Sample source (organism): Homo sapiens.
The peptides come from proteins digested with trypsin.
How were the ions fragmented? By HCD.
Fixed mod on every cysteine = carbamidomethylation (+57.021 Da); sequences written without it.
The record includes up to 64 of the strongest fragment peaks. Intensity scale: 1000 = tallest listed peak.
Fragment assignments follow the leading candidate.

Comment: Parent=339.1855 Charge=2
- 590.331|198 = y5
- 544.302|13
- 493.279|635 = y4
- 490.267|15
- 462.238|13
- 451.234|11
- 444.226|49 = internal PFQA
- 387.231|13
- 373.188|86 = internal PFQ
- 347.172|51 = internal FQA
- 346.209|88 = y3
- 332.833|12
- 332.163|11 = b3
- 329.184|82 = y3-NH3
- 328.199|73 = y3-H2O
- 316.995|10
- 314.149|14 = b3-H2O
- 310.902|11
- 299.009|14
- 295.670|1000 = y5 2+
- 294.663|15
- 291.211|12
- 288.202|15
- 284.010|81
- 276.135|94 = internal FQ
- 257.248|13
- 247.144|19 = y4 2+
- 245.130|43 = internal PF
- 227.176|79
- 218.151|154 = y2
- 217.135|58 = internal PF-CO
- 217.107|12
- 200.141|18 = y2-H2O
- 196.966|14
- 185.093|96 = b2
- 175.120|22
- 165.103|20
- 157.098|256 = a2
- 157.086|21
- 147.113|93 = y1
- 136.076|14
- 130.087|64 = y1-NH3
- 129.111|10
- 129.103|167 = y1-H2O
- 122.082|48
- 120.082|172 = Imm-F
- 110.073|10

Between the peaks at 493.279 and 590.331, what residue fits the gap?
Gap of 97.052 observed, consistent with residue mass 97.053 for proline (P).

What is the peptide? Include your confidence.
  SPFQAK - 98%

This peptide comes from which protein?
2-oxoisovalerate dehydrogenase subunit beta, mitochondrial (BCKDHB, P21953), residues 217 to 222.